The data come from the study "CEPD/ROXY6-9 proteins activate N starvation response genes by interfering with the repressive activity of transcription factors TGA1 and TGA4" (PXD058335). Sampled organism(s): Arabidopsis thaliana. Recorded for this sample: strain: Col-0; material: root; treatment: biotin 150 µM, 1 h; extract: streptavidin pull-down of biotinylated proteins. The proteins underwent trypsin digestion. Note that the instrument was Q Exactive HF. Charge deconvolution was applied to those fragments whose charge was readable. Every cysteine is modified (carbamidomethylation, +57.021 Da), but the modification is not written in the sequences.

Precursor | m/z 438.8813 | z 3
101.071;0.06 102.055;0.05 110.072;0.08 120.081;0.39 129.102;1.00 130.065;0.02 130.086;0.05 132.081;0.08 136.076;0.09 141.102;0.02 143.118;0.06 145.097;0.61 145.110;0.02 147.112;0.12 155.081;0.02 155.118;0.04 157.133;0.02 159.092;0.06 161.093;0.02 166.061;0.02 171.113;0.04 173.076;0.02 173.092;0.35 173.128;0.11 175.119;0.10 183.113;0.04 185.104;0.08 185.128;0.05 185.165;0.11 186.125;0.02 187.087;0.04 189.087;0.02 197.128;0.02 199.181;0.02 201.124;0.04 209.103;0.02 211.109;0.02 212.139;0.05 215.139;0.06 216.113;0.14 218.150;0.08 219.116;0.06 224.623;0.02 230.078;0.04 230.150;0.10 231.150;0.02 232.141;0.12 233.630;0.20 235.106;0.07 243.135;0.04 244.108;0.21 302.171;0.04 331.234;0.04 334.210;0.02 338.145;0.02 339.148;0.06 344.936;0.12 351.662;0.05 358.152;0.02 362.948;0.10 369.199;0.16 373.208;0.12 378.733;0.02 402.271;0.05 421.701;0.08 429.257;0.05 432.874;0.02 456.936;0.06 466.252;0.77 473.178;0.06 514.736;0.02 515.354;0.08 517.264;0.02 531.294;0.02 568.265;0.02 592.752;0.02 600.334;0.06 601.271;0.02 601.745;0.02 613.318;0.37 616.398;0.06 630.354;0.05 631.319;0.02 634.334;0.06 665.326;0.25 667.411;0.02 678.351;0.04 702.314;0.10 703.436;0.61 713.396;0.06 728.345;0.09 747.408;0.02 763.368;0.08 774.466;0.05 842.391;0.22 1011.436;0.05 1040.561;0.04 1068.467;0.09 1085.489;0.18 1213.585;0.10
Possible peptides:
1. TKGWNDFPHGR, probability 99%
Chemical formula: C59H83N19O16 | Precursor mass error: -3.4 ppm | Bonds covered: 10 of 10 | Precursor neutral mass: 1313.622 Da | Order not shown by the fragments: none
Peak identities: imm(H) = 110.072, imm(F) = 120.081, imm(W) = 159.092, y1 = 175.119, y3++ = 185.104, b2-H2O = 212.139, b2 = 230.150, y2 = 232.141, y4++ = 233.630, b6++ = 351.662, int. GWN = 358.152, y3 = 369.199, y7++ = 421.701, p-H2O+++ = 432.874, y4 = 466.252, int. GWND = 473.178, y8++ = 514.736, y5 = 613.318, b6 = 702.314, y6 = 728.345, y7 = 842.391, y8-NH3 = 1011.436, y9-NH3 = 1068.467, y9 = 1085.489, y10 = 1213.585